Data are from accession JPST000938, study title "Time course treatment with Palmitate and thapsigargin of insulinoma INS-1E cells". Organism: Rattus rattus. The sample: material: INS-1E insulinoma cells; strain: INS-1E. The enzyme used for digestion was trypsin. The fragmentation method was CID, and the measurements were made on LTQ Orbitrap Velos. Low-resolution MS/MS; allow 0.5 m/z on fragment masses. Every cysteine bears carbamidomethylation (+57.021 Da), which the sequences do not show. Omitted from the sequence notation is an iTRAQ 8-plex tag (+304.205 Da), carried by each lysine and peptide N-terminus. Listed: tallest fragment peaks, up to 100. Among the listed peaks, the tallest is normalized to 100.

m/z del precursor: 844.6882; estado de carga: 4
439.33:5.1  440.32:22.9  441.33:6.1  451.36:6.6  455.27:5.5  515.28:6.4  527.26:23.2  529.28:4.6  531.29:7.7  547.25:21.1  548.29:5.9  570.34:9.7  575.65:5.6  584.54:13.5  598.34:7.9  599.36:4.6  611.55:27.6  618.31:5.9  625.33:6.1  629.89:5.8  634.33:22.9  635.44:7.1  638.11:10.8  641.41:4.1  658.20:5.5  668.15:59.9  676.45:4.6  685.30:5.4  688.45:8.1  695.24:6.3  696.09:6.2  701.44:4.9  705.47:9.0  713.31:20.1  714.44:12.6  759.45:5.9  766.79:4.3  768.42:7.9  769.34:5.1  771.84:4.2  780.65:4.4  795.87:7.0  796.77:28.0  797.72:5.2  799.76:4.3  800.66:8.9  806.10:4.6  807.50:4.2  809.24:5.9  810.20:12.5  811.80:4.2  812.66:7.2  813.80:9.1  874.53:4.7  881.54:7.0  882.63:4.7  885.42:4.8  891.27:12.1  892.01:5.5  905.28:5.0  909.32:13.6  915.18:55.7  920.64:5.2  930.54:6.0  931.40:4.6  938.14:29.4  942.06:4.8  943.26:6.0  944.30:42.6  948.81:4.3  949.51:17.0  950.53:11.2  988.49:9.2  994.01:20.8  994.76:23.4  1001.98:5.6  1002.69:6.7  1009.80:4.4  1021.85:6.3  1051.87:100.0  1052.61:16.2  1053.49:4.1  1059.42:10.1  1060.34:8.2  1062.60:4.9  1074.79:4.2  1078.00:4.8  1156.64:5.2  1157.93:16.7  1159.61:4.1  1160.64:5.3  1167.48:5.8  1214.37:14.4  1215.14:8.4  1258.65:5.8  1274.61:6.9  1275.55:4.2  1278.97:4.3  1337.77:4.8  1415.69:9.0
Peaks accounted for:
547.25	y4
634.33	y5 +S
705.47	y6 +A
949.51	y8 +ED
1062.60	y9 +I
1274.61	y11 +PD
638.11	y11²⁺
1078.00	y19²⁺
676.45	b3 +EEL
611.55	b5²⁺ +LK
668.15	b6²⁺ +L
796.77	b8²⁺ +PC
909.32	b10²⁺ +PQ
994.01	b12²⁺ +GL
1051.87	b13²⁺ +D
1157.93	b15²⁺ +PD
1214.37	b16²⁺ +I
1415.69	b20²⁺
548.29	y4 M+1
635.44	y5 M+1
950.53	y8 M+1
1275.55	y11 M+1
Possible identities: {"EELLKLPCPQGLDPDIEDASP[+15.9949]VCR": "moderate, 70%"}